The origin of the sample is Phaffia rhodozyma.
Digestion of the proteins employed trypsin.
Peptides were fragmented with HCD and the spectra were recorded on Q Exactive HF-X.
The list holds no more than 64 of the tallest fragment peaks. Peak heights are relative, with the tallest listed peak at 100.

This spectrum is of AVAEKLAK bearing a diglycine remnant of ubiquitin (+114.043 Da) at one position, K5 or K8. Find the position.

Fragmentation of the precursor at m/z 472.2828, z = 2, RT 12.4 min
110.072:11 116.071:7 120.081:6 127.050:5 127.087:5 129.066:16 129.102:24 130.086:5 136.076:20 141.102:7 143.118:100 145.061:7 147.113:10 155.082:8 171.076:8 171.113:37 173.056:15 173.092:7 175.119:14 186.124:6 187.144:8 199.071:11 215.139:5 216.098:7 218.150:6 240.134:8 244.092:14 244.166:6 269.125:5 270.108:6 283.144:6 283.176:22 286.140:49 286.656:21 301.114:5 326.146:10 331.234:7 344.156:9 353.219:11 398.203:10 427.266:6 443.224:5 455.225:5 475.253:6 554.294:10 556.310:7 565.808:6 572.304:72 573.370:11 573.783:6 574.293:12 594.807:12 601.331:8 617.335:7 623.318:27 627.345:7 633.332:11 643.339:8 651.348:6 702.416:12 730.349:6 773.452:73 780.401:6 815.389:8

Result: site K5, AVAEK(+114.04)LAK. The ions y1 at 147.113, y2 at 218.150 and y3 at 331.234 fit K5 and not K8.

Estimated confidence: 99%
Ions assigned:
143.118,a2
773.452,y6
171.113,b2
129.102,y1-H2O
702.416,y5
573.370,y4
147.113,y1
331.234,y3
556.310,internal AEK(+114.04)L
427.266,internal K(+114.04)LA
218.150,y2
443.224,internal AEK(+114.04)
130.086,y1-NH3